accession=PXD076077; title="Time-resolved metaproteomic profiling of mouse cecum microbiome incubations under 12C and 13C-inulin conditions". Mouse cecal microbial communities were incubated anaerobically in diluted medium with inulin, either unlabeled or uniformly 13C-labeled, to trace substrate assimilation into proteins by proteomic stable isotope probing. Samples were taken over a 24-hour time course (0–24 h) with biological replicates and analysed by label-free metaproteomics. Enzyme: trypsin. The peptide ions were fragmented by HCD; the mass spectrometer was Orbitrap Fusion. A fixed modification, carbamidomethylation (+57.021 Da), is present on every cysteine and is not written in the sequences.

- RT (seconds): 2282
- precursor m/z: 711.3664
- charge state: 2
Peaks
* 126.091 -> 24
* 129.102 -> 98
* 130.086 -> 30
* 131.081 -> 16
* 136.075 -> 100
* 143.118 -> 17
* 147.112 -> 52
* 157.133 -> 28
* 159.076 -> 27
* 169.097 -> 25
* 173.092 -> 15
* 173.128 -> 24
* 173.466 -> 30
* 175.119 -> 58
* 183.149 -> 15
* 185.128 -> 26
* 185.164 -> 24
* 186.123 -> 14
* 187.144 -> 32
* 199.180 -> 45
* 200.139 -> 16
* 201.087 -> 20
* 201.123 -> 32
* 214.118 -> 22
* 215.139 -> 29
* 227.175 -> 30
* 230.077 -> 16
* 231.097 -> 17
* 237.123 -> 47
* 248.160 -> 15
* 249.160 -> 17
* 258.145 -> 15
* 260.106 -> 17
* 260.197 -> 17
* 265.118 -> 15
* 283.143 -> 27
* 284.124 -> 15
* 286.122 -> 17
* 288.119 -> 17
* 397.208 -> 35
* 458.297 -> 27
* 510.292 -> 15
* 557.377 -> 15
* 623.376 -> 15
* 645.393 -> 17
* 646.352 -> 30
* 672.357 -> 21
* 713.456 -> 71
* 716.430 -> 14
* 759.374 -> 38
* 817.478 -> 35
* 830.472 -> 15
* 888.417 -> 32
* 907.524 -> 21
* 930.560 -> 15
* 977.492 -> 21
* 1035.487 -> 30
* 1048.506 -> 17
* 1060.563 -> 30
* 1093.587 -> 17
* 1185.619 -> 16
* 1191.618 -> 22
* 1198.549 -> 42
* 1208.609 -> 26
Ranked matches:
  VNDGEGQVILSYK: 99%
Modified residues: none
Chemical formula: C62H100N16O22
Mass error: -1.1 ppm
Bond coverage: 7 of 12
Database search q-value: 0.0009
Precursor neutral mass: 1420.718 Da
Order not fixed by the main ion series: V1-N2, G4-E5, G6-V8, S11-Y12
Labelled peaks:
m/z 147.112: y1
m/z 397.208: y3
m/z 510.292: y4
m/z 623.376: y5
m/z 907.524: y8
m/z 1093.587: y10
m/z 1208.609: y11
m/z 214.118: b2
m/z 129.102: y1-H2O
m/z 130.086: y1-NH3
m/z 186.123: a2
m/z 136.075: immonium Y